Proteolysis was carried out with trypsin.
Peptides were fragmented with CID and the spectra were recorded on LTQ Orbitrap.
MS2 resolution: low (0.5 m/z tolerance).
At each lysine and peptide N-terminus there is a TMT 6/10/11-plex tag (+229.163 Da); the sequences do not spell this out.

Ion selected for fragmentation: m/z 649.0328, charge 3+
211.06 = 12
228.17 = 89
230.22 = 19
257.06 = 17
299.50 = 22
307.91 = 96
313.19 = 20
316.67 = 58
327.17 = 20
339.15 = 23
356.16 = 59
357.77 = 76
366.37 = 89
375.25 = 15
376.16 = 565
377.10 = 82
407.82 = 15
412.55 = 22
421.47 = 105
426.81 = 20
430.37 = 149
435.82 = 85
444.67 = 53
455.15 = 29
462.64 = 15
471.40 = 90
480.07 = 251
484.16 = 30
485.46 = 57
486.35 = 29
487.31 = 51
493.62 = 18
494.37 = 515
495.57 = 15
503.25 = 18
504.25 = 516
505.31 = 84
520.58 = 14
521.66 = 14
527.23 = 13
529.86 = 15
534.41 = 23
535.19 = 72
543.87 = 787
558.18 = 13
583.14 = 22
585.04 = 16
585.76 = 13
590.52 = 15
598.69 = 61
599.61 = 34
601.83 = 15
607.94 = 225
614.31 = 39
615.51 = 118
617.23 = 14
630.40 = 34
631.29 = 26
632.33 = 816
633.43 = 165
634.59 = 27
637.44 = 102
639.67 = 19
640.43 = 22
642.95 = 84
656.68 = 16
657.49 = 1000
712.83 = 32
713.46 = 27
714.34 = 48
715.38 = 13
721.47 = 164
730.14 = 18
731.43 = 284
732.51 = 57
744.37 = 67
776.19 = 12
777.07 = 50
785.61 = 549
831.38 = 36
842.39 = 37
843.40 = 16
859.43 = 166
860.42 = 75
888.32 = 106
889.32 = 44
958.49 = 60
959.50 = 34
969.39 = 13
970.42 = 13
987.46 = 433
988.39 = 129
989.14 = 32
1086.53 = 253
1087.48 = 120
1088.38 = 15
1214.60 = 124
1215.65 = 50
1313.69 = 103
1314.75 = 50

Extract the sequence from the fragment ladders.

Precursor m/z 649.0328 at 3+ works out to 1944.077 Da neutral mass.

For the y series, read from the C-terminus and start from water plus a proton (19.018):
y1 376.16: +357.14 = K(+229.16)
y2 504.25: +128.09 = Q
y3 632.33: +128.08 = Q
y4 731.43: +99.10 = V
y5 859.43: +128.00 = Q
y6 958.49: +99.06 = V
Last y ion to whole peptide (MH+): 986.59 = a stretch that the mass alone does not identify

Reading from the N-terminal end, the b series starts at a proton (1.007):
b 630.40: +629.39 = a stretch that the mass alone does not identify
b 744.37: +113.97 = N
b 831.38: +87.01 = S
b 888.32: +56.94 = G
b 987.46: +99.14 = V
b 1086.53: +99.07 = V
b 1214.60: +128.07 = Q
b 1313.69: +99.09 = V
From the last b ion up to MH+ less water: 613.38 = a stretch that the mass alone does not identify

So far the sequence reads <629.39>NSGVVQVQQK, with masses in place of the unread parts.

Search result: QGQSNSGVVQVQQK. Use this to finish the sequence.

[+229.1629]-QGQS accounts for the 629.39 gap (calc. 629.334).
The peptide's calculated mass is 1944.079 Da.

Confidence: 0.99
Assignments: 376.16 y1, 504.25 y2, 632.33 y3, 316.67 y3 2+, 731.43 y4, 366.37 y4 2+, 859.43 y5, 430.37 y5 2+, 958.49 y6, 480.07 y6 2+, 630.40 b4, 744.37 b5, 831.38 b6, 888.32 b7, 444.67 b7 2+, 987.46 b8, 494.37 b8 2+, 1086.53 b9, 543.87 b9 2+, 1214.60 b10, 607.94 b10 2+, 1313.69 b11, 657.49 b11 2+, 721.47 b12 2+, 785.61 b13 2+, 487.31 y2-NH3, 614.31 y3-H2O, 713.46 y4-H2O, 714.34 y4-NH3, 435.82 b7-H2O 2+, 642.95 parent-H2O 3+, 377.10 y1 isotope, 505.31 y2 isotope, 633.43 y3 isotope, 715.38 y4-NH3 isotope, 732.51 y4 isotope, 860.42 y5 isotope, 889.32 b7 isotope, 959.50 y6 isotope, 988.39 b8 isotope, 1087.48 b9 isotope, 1215.65 b10 isotope, 1314.75 b11 isotope